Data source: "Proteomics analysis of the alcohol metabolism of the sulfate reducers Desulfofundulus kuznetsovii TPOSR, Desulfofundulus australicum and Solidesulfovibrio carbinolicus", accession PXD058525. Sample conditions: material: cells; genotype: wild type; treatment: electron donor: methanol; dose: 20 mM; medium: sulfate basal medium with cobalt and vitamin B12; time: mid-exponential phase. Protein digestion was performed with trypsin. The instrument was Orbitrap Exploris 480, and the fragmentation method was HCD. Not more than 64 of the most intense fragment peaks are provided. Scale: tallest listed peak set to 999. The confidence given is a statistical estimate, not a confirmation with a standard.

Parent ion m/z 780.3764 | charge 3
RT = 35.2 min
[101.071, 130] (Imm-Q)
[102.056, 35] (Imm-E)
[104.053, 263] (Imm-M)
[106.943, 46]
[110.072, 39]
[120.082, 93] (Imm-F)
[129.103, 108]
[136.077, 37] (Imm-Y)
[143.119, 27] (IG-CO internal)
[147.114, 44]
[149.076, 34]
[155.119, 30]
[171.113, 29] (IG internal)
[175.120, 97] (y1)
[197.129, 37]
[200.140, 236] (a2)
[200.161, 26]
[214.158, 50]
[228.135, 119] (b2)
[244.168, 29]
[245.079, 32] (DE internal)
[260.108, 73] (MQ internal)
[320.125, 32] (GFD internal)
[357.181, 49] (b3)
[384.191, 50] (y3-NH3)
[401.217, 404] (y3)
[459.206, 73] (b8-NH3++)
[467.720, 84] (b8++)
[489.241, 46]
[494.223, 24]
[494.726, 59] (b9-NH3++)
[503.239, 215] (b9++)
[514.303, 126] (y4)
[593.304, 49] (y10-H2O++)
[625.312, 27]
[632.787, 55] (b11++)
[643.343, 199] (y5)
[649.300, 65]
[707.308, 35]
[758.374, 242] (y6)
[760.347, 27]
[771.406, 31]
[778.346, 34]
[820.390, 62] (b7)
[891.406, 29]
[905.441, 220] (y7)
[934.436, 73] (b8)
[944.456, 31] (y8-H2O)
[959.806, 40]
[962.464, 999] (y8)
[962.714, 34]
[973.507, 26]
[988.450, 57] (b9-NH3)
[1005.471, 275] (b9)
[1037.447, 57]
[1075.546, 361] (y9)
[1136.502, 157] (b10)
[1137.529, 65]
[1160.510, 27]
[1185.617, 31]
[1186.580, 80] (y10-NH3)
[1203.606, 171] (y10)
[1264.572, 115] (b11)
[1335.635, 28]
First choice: NLEKDGYNAMQIGFDEIPER
Estimated confidence: 0.99
Close rivals: nothing close
PTMs: none | Elemental formula: C101H155N27O35S | Calculated monoisotopic mass: 2338.0900 Da | Error: +7.4 ppm | Matched intensity: 84% | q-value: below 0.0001 | Precursor neutral mass: 2338.107 Da | Order not fixed by the main ion series: N1-L2, K4-Y7, P18-E19